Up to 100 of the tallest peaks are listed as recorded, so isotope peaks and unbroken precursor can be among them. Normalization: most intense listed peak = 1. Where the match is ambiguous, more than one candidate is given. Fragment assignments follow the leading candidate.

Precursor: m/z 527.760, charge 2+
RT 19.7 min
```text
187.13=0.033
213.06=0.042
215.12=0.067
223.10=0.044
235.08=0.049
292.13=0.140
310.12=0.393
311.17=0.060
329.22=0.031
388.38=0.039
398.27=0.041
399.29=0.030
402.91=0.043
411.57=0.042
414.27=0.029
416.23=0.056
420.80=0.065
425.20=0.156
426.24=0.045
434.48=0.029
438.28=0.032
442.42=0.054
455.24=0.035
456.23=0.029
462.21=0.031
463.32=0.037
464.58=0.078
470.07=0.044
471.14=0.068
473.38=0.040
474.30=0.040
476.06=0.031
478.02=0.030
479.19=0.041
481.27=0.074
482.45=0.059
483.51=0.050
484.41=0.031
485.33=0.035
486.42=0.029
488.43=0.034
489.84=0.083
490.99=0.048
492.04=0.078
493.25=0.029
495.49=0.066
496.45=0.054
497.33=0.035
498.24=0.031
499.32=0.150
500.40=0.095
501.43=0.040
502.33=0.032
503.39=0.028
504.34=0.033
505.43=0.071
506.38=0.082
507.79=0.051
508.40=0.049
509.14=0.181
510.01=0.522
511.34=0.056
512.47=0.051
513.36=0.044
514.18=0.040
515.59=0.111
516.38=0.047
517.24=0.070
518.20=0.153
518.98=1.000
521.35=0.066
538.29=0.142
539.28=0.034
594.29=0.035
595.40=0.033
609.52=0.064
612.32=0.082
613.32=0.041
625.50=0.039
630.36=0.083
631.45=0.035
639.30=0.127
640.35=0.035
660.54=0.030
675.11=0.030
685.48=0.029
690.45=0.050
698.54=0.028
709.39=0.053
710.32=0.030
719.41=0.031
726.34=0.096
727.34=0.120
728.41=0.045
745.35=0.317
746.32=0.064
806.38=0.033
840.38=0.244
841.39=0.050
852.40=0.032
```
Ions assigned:
mz,ion
518.98,p-H2O++
310.12,y3
745.35,b7
840.38,y8
425.20,y4
499.32,b5-H2O
538.29,y5
292.13,y3-H2O
639.30,y6
727.34,b7-H2O
726.34,y7
630.36,b6
612.32,b6-H2O
517.24,b5
215.12,b2
746.32,b7 iso1
416.23,b4
841.39,y8 iso1
426.24,y4 iso1
213.06,y2
398.27,b4-H2O
631.45,b6 iso1
640.35,y6 iso1
539.28,y5 iso1
187.13,a2
329.22,b3
Leading candidate: LTNSTLDPHG - 99%
Mods: none; Formula: C44H71N13O17; Explained intensity: 47%; Bonds covered: 7 of 9; Residues whose order the peaks leave open: L1-T2, H9-G10

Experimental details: The instrument was Orbitrap Fusion ETD, and the fragmentation method was CID. Low-resolution MS/MS; allow 0.5 m/z on fragment masses. The sample consists of synthetic peptides.